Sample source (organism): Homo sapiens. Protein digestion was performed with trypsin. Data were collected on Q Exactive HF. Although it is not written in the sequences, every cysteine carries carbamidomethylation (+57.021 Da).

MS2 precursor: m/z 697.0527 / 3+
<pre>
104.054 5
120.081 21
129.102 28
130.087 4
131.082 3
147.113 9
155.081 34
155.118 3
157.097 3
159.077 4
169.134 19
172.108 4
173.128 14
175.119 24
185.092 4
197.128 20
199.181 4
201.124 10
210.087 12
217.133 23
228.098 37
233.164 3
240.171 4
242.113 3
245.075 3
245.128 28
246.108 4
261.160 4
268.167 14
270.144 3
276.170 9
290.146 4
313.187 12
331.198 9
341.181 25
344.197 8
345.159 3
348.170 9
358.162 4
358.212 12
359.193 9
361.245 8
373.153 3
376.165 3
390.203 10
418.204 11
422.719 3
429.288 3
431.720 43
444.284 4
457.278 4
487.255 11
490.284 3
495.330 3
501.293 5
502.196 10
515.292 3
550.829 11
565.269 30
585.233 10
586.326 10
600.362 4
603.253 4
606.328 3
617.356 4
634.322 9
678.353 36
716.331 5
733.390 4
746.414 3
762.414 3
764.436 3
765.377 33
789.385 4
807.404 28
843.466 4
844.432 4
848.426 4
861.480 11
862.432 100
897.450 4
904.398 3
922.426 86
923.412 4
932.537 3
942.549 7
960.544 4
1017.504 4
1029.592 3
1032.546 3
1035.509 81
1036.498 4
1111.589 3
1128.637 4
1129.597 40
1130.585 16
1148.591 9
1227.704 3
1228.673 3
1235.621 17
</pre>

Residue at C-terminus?
K (lysine).

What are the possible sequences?
VPFLEFKVPGIPSGMETLK (99%)

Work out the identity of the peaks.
[(104.054, "Imm-M"), (120.081, "Imm-F"), (129.102, "y1-18"), (130.087, "y1-17"), (147.113, "y1"), (169.134, "a2"), (197.128, "b2"), (242.113, "int PSG"), (268.167, "int PGI"), (344.197, "b3"), (358.212, "int PFL"), (361.245, "y3"), (373.153, "int PSGM"), (390.203, "int FLE"), (422.719, "y8-18^2"), (429.288, "a4"), (431.720, "y8^2"), (457.278, "b4"), (487.255, "int PFLE"), (490.284, "y4"), (502.196, "int PSGME"), (586.326, "b5"), (606.328, "y12-17^2"), (634.322, "int PFLEF"), (678.353, "y6"), (733.390, "b6"), (762.414, "int PFLEFK"), (765.377, "y7"), (843.466, "b7-18"), (844.432, "y8-18"), (861.480, "b7"), (862.432, "y8"), (942.549, "b8-18"), (960.544, "b8"), (1032.546, "y10"), (1111.589, "y11-18"), (1129.597, "y11"), (1227.704, "b11"), (1228.673, "y12")]

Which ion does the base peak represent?
The peak at m/z 862.432 is y8: the last 8 residues (PSGMETLK), charge 1+.